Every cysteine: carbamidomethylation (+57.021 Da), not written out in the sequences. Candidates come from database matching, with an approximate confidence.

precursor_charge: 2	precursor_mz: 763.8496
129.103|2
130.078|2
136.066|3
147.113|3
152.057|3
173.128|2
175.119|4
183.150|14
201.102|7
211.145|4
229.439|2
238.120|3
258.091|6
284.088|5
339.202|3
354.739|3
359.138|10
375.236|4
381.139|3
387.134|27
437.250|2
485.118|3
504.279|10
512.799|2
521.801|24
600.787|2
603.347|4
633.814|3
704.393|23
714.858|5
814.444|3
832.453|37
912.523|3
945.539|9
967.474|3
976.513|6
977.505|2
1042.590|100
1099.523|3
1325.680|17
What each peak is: 175.12: y1, 375.24: y3, 504.28: y4, 603.35: y5, 704.39: y6, 832.45: y7, 945.54: y8, 1042.59: y9, 521.80: y9++, 814.44: y7-H2O, 512.80: y9-H2O++, 258.09: b3-H3PO4, 387.13: b4-H3PO4, 714.86: p-H3PO4++, 183.15: PI-CO internal, 211.15: PI internal, 339.20: PIQ internal
Peptide call: MS[Phospho]GEPIQTVESIR [confident]
Modifications: phosphorylation on S2
Precursor error: -0.1 ppm
Matched intensity: 75%
Bond coverage: 8 of 12
From protein: Regulation of nuclear pre-mRNA domain-containing protein 2 (RPRD2, Q5VT52)
Residues: 1098-1110

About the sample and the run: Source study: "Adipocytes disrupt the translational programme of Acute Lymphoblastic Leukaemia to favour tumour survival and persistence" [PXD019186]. Source organism: Homo sapiens. Recorded for this sample: strain: Nalm-6; material: leukaemia cells isolated from co-culture; health: acute lymphoblastic leukaemia; medium: RPMI 1640 with 10% FBS; extract: phosphopeptides (TiO2 enrichment). Protease used: trypsin. Run on Q Exactive.